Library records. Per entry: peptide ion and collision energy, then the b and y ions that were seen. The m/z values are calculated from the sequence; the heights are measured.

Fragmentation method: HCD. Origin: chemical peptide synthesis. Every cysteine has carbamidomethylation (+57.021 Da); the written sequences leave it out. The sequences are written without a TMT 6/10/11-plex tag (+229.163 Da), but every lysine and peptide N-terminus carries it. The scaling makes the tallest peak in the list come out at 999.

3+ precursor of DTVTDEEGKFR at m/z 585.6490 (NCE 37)
1) mz=175.119 int=460 (y1)
2) mz=322.187 int=40 (y2)
3) mz=345.197 int=290 (b1)
4) mz=368.737 int=390 (y4 2+)
5) mz=433.258 int=300 (y5 2+)
6) mz=446.245 int=160 (b2)
7) mz=497.780 int=999 (y6 2+)
8) mz=545.313 int=170 (b3)
9) mz=555.293 int=40 (y7 2+)
10) mz=605.817 int=70 (y8 2+)
11) mz=646.361 int=90 (b4)
12) mz=655.351 int=70 (y9 2+)
13) mz=705.875 int=330 (y10 2+)
14) mz=717.380 int=190 (b9 2+)
15) mz=736.467 int=30 (y4)
16) mz=761.388 int=579 (b5)
17) mz=790.914 int=150 (b10 2+)
18) mz=865.509 int=30 (y5)
19) mz=890.430 int=140 (b6)
20) mz=994.552 int=20 (y6)
21) mz=1019.473 int=50 (b7)
22) mz=1210.627 int=30 (y8)

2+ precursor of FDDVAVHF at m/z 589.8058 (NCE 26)
1) mz=303.145 int=589 (y2)
2) mz=377.239 int=10 (b1)
3) mz=402.214 int=50 (y3)
4) mz=473.251 int=20 (y4)
5) mz=492.266 int=40 (b2)
6) mz=507.266 int=390 (b7 2+)
7) mz=572.319 int=60 (y5)
8) mz=607.292 int=200 (b3)
9) mz=687.346 int=10 (y6)
10) mz=706.361 int=110 (b4)
11) mz=777.398 int=509 (b5)
12) mz=876.466 int=999 (b6)

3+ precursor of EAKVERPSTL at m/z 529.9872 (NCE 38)
1) mz=132.102 int=322 (y1)
2) mz=233.150 int=367 (y2)
3) mz=320.182 int=23 (y3)
4) mz=359.213 int=11 (b1)
5) mz=394.258 int=11 (b3 2+)
6) mz=417.234 int=161 (y4)
7) mz=586.364 int=999 (b6 2+)
8) mz=615.374 int=23 (y9 2+)
9) mz=634.890 int=103 (b7 2+)
10) mz=678.406 int=413 (b8 2+)
11) mz=728.930 int=103 (b9 2+)

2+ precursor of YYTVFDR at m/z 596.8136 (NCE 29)
1) mz=175.119 int=999 (y1)
2) mz=290.146 int=30 (y2)
3) mz=393.234 int=190 (b1)
4) mz=437.214 int=30 (y3)
5) mz=536.283 int=30 (y4)
6) mz=556.297 int=100 (b2)
7) mz=637.330 int=80 (y5)
8) mz=657.345 int=200 (b3)
9) mz=756.413 int=350 (b4)
10) mz=800.394 int=210 (y6)
11) mz=903.481 int=150 (b5)
12) mz=1018.508 int=839 (b6)

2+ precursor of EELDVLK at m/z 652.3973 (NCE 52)
1) mz=359.213 int=619 (b1)
2) mz=376.276 int=350 (y1)
3) mz=488.255 int=589 (b2)
4) mz=489.360 int=140 (y2)
5) mz=588.428 int=70 (y3)
6) mz=601.339 int=130 (b3)
7) mz=703.455 int=30 (y4)
8) mz=716.366 int=999 (b4)
9) mz=815.435 int=40 (b5)

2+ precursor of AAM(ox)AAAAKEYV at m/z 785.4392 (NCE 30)
1) mz=118.086 int=40 (y1)
2) mz=301.207 int=759 (b1)
3) mz=372.244 int=639 (b2)
4) mz=519.280 int=240 (b3)
5) mz=580.847 int=430 (b8 2+)
6) mz=590.317 int=260 (b4)
7) mz=645.368 int=999 (b9 2+)
8) mz=661.354 int=210 (b5)
9) mz=726.900 int=749 (b10 2+)
10) mz=732.391 int=250 (b6)
11) mz=767.450 int=280 (y4)
12) mz=803.428 int=140 (b7)
13) mz=838.487 int=310 (y5)
14) mz=909.524 int=390 (y6)
15) mz=980.561 int=410 (y7)
16) mz=1051.599 int=380 (y8)
17) mz=1198.634 int=190 (y9)
18) mz=1269.671 int=130 (y10)

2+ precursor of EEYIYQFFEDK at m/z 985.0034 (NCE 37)
1) mz=359.213 int=370 (b1)
2) mz=376.276 int=999 (y1)
3) mz=488.255 int=719 (b2)
4) mz=491.303 int=270 (y2)
5) mz=620.345 int=190 (y3)
6) mz=651.319 int=879 (b3)
7) mz=764.403 int=559 (b4)
8) mz=767.414 int=230 (y4)
9) mz=914.482 int=220 (y5)
10) mz=927.466 int=250 (b5)
11) mz=1042.541 int=110 (y6)
12) mz=1055.525 int=230 (b6)
13) mz=1202.593 int=80 (b7)
14) mz=1205.604 int=160 (y7)
15) mz=1318.688 int=40 (y8)
16) mz=1349.661 int=30 (b8)
17) mz=1478.704 int=20 (b9)
18) mz=1481.751 int=30 (y9)
19) mz=1593.731 int=30 (b10)
20) mz=1610.794 int=20 (y10)

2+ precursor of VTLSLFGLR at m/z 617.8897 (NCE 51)
1) mz=175.119 int=999 (y1)
2) mz=288.203 int=70 (y2)
3) mz=329.239 int=599 (b1)
4) mz=345.224 int=100 (y3)
5) mz=430.286 int=699 (b2)
6) mz=492.293 int=100 (y4)
7) mz=543.370 int=490 (b3)
8) mz=605.377 int=40 (y5)
9) mz=630.402 int=719 (b4)
10) mz=692.409 int=60 (y6)
11) mz=743.486 int=100 (b5)
12) mz=805.493 int=40 (y7)
13) mz=890.555 int=10 (b6)
14) mz=906.541 int=40 (y8)

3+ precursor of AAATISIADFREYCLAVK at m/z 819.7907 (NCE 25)
1) mz=301.207 int=10 (b1)
2) mz=376.276 int=40 (y1)
3) mz=443.282 int=10 (b3)
4) mz=657.413 int=10 (b5)
5) mz=707.889 int=310 (y9 2+)
6) mz=819.496 int=999 (y5)
7) mz=992.014 int=10 (b16 2+)
8) mz=1008.045 int=10 (y15 2+)
9) mz=1041.548 int=20 (b17 2+)
10) mz=1043.593 int=150 (b9)
11) mz=1079.082 int=20 (y17 2+)